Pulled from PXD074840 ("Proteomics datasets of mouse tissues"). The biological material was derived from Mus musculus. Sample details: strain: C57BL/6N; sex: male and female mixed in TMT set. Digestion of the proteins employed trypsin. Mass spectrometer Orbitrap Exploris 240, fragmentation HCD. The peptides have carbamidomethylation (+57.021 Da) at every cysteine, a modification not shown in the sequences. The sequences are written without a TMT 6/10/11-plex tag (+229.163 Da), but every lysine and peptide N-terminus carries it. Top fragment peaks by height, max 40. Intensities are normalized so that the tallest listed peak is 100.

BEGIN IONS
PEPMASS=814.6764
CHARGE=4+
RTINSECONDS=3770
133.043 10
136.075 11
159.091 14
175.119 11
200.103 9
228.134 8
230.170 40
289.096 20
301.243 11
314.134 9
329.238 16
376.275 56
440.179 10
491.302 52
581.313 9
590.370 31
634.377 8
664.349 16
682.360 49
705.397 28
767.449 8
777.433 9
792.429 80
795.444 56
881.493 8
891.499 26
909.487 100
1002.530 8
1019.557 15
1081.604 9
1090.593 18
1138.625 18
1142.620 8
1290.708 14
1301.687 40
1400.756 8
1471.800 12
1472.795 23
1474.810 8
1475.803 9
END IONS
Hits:
  TYSTINPTDGSVICQVSLAQVSDVDK (prob. 99%)
Calculated mass: 3254.6746 Da
Matched intensity: 77%
What each peak is: 909.49 [b6], 792.43 [y5], 376.28 [y1], 795.44 [b5], 491.30 [y2], 682.36 [b4], 230.17 [intact tag], 590.37 [y3], 705.40 [y4], 891.50 [y6], 289.10 [int(CQ)], 1090.59 [y8], 664.35 [b4-H2O], 1019.56 [y7], 1290.71 [y10], 136.08 [Y immonium], 133.04 [C(cam) immonium], 581.31 [b3], 200.10 [int(AQ)], 314.13 [int(PTD)], 777.43 [b5-H2O], 1002.53 [y7-NH3], 228.13 [int(IN)], 767.45 [a5], 881.49 [a6]